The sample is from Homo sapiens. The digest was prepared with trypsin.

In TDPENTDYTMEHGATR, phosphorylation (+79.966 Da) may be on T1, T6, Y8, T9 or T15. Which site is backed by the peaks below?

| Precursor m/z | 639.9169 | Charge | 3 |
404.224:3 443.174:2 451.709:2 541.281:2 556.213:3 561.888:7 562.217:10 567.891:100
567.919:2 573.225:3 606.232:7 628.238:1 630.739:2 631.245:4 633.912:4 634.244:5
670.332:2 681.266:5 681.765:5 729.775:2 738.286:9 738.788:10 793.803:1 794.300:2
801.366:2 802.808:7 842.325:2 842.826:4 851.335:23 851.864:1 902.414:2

The residue carrying it is Y8: TDPENTDY[+79.9663]TMEHGATR. It is Y8, and not T9, that fits y8++ at 451.709 and y8 at 902.414. Y8, not T6, is consistent with y9++ at 573.225 and y10++ at 630.739. The fragment evidence, y12++ at 738.286, y13++ at 802.808 and y14++ at 851.335, agrees with Y8 but not with T1.

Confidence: 0.99
Annotated peaks: 404.224 (y4), 541.281 (y5), 670.332 (y6), 801.366 (y7), 902.414 (y8), 451.709 (y8++), 573.225 (y9++), 630.739 (y10++), 681.266 (y11++), 738.286 (y12++), 802.808 (y13++), 851.335 (y14++), 567.891 (y14+++), 606.232 (y15+++), 443.174 (b4), 729.775 (y12-NH3++), 793.803 (y13-H2O++), 794.300 (y13-NH3++), 842.325 (y14-H2O++), 842.826 (y14-NH3++), 633.912 (parent-H2O+++), 634.244 (parent-NH3+++), 631.245 (y10++ iso1), 681.765 (y11++ iso1), 738.788 (y12++ iso1)